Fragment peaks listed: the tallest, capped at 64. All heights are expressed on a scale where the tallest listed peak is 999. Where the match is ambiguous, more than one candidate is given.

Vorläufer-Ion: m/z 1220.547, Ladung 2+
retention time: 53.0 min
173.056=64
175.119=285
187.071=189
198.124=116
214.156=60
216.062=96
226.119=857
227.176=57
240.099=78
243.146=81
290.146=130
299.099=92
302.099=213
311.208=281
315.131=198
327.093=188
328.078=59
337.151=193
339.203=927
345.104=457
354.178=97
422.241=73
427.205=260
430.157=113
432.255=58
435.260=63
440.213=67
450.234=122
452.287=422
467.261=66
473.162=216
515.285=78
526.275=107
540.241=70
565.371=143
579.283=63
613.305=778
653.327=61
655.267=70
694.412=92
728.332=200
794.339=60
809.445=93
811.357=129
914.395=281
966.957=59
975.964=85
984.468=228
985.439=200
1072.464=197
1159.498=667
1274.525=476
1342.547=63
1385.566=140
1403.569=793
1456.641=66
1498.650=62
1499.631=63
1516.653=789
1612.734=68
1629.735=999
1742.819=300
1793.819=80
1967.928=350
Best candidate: (+43.01)-DGEQPQILLEDSSAGEDSVHDR
Confidence in the match: 0.99
Modifications: carbamylation on the N-terminus
Intensity explained: 85%
Source protein: Ubiquitin carboxyl-terminal hydrolase 47 (USP47, Q96K76)
Position in protein: 131-152
Organism: Homo sapiens
Measured neutral mass: 2439.079 Da
Residues the ladder does not order: D1-G2, P5-Q6, G15-E16
Assigned peaks:
173.056=64 = n/a
175.119=285 = y1+
187.071=189 = internal GE
198.124=116 = internal QP-CO
214.156=60 = n/a
216.062=96 = b2+
226.119=857 = internal QP
227.176=57 = internal IL
240.099=78 = n/a
243.146=81 = n/a
290.146=130 = y2+
299.099=92 = n/a
302.099=213 = internal GED
311.208=281 = n/a
315.131=198 = internal GEQ
327.093=188 = b3-H2O+
328.078=59 = n/a
337.151=193 = n/a
339.203=927 = internal PQI
345.104=457 = b3+
354.178=97 = internal QPQ
422.241=73 = n/a
427.205=260 = y3+
430.157=113 = n/a
432.255=58 = n/a
435.260=63 = n/a
440.213=67 = n/a
450.234=122 = n/a
452.287=422 = internal PQIL
467.261=66 = internal QPQI
473.162=216 = b4+
515.285=78 = n/a
526.275=107 = y4+
540.241=70 = n/a
565.371=143 = internal PQILL
579.283=63 = n/a
613.305=778 = y5+
653.327=61 = n/a
655.267=70 = n/a
694.412=92 = internal PQILLE
728.332=200 = y6+
794.339=60 = b7-NH3+
809.445=93 = n/a
811.357=129 = b7+
914.395=281 = y8+
966.957=59 = n/a
975.964=85 = y18-NH3++
984.468=228 = y18++
985.439=200 = y9+
1072.464=197 = y10+
1159.498=667 = y11+
1274.525=476 = y12+
1342.547=63 = n/a
1385.566=140 = y13-H2O+
1403.569=793 = y13+
1456.641=66 = n/a
1498.650=62 = y14-H2O+
1499.631=63 = y14-NH3+
1516.653=789 = y14+
1612.734=68 = n/a
1629.735=999 = y15+
1742.819=300 = y16+
1793.819=80 = n/a
1967.928=350 = y18+

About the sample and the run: In terms of species, the sample is from Homo sapiens. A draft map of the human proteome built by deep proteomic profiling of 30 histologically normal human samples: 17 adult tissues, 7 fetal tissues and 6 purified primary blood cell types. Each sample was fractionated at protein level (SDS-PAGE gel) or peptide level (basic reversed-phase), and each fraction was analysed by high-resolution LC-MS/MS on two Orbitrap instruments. The sample: clinical group: histologically normal; time: adult; material: CD4+ T cells; extract: basic reversed-phase peptide fractionation; method: basic reversed-phase fractionation, LTQ Orbitrap Elite; fraction: 08. Digestion: trypsin. Which fragmentation method? HCD.